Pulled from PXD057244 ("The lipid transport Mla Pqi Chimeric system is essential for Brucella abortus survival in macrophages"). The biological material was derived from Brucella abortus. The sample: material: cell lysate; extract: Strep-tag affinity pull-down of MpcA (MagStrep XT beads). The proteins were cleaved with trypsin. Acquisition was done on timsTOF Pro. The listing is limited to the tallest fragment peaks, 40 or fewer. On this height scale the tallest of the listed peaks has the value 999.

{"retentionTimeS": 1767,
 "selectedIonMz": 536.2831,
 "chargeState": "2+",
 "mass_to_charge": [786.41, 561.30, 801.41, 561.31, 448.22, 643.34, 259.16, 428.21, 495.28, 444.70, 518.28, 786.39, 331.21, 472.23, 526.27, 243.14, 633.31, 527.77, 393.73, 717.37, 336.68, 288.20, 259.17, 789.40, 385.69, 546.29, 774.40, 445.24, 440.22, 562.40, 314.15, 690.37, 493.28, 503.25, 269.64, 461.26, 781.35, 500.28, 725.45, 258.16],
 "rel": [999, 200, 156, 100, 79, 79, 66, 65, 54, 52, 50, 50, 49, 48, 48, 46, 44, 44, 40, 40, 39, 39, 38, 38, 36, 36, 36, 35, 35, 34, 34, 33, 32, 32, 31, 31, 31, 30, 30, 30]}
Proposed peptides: {"WVPQLADSR": "high, 90%"}
Calculated mass: 1070.5509 Da
Precursor mass error: +0.7 ppm
Source protein: 3-hydroxy 3-methylglutarate-CoA lyase (mvaB, Q57FZ5)
Position in protein: 53-61
Taxon: Brucella abortus
Residues the ladder does not order: W1-V2, P3-Q4, A6-R9
Ion assignments: 786.41 [y7], 561.30 [y5], 448.22 [y4], 428.21 [internal QLAD], 527.77 [prec-17^2], 258.16 [a2]